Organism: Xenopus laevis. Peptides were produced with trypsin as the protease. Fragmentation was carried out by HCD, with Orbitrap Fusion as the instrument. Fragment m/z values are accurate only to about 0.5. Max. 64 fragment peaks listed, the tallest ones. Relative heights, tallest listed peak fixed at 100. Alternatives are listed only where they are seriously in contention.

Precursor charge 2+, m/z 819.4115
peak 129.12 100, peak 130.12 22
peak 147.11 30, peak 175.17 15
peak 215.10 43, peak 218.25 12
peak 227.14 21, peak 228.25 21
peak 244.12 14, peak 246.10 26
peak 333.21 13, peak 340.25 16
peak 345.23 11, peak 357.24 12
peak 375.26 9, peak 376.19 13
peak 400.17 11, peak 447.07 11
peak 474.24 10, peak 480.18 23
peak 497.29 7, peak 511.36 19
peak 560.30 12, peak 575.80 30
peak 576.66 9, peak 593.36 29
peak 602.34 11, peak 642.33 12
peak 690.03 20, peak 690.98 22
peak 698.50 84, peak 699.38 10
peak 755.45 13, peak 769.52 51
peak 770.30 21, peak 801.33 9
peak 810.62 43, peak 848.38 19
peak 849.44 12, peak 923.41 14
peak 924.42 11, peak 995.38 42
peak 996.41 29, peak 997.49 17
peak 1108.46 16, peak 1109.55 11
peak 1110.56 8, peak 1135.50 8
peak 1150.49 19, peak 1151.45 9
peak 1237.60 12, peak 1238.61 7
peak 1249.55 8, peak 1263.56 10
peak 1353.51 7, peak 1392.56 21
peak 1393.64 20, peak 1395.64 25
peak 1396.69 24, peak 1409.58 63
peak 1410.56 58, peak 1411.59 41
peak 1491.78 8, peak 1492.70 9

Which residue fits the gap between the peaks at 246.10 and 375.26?
The spacing of 129.16 matches glutamate (E), whose residue mass is 129.04.

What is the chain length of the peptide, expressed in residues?
13 amino acid residues.

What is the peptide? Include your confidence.
EIPSEREFFQEVK [confident, 99%]

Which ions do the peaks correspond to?
129.12 = y1-H2O+, 698.50 = y11++, 215.10 = a2+, 810.62 = p-H2O++, 147.11 = y1+, 246.10 = y2+, 1395.64 = y11+, 1396.69 = y11+ M+1, 228.25 = y2-H2O+, 1392.56 = b11+, 1393.64 = b11+ M+1, 340.25 = b3+, 1263.56 = b10+, 375.26 = y3+, 1135.50 = b9+

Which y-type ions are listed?
y1, y2, y3 and y11.

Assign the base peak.
Ion: y1-H2O+. m/z: 129.12. Corresponds to the last residue (K), charge 1+ after loss of water.

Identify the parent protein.
Thioredoxin domain-containing protein 9 (txndc9.L, Q7SYR8), residues 75 to 87 (not unique: other genes encoding it, 1).

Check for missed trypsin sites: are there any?
1, on the C-terminal side of R6.